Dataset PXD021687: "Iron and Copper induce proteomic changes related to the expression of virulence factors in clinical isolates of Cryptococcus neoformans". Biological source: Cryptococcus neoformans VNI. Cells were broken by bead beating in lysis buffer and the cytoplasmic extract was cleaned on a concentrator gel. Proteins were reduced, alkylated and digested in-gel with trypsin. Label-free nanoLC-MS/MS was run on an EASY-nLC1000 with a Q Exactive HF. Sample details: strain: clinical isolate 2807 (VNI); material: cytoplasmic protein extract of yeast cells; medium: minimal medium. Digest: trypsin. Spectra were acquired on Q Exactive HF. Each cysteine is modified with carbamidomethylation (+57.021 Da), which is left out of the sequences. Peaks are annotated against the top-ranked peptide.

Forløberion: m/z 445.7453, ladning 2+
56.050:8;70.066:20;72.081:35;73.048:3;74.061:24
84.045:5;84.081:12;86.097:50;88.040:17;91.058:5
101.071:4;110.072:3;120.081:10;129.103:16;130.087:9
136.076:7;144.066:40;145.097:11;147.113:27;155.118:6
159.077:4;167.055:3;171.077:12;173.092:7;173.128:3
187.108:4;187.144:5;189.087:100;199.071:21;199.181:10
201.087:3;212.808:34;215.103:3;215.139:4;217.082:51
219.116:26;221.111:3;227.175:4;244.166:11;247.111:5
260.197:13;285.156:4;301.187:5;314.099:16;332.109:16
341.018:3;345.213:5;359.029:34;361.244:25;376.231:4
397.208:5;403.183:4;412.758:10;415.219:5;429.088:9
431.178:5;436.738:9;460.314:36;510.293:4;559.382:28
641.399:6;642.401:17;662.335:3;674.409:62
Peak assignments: y1 147.113, y2 260.197, y3 361.244, y4 460.314, y5 559.382, y6 674.409, b2 217.082, b3 332.109, b4 431.178, y1-H2O 129.103, y1-NH3 130.087, b2-H2O 199.071, b3-H2O 314.099, a1 88.040, a2 189.087, a4 403.183, p-H2O^2 436.738, internal-DV-CO 187.108, internal-TL-CO 187.144, internal-DV 215.103, internal-TL 215.139, internal-TDVV 415.219, V immonium 72.081, T immonium 74.061, K-NH3 immonium 84.081, L/I immonium 86.097
Best match: DTDVVTLK
Posterior probability: 99%
Molecular formula: C38H67N9O15 | Calculated mass: 889.4757 Da | Mass error: +0.4 ppm | Intensity explained: 63% | Cleavages seen: 6 of 7 | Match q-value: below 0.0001 | Neutral mass: 889.476 Da